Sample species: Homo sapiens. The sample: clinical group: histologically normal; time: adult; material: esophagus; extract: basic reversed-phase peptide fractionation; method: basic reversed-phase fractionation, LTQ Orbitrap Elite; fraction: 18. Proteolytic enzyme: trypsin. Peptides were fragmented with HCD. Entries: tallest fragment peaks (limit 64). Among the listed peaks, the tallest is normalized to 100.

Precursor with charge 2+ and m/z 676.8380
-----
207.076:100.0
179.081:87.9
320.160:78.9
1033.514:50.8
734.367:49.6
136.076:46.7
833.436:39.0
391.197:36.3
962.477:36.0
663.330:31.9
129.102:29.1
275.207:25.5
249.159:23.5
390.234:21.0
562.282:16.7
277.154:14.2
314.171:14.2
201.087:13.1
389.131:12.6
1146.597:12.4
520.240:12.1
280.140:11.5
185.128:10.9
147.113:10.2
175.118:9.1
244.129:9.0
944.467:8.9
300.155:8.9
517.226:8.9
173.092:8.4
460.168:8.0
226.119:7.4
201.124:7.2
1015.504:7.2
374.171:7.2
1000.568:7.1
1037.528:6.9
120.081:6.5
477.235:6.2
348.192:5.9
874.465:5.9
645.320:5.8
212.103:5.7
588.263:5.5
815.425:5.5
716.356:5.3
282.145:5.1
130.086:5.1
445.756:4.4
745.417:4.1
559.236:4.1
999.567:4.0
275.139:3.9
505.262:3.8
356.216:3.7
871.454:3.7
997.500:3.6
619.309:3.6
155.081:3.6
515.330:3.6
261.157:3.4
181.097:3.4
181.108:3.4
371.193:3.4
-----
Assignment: [+43.0058]-YLAEVATGDDKK
Estimated confidence: very strong
Chemical formula: C58H93N15O22; Share of listed intensity explained: 81%; Bonds covered: 11 of 11; From protein: 14-3-3 protein sigma (SFN, P31947); Protein positions: 130-141; Species: Homo sapiens
Identified fragments:
y1 147.11
y2 275.21
y3 390.23
y4 505.26
y5 562.28
y6 663.33
y7 734.37
y8 833.44
y9 962.48
y10 1033.51
y11 1146.60
b1 207.08
b2 320.16
b3 391.20
b4 520.24
b5 619.31
y1-H2O 129.10
y1-NH3 130.09
y6-H2O 645.32
y7-H2O 716.36
y8-H2O 815.43
y9-H2O 944.47
y10-H2O 1015.50
a1 179.08
internal AT-H2O 155.08
internal AT 173.09
internal LA 185.13
internal AE 201.09
internal DK 244.13
internal AEV-H2O 282.15
internal AEV 300.16
internal LAE 314.17
internal AEVA 371.19
internal TGDD 389.13
Y immonium 136.08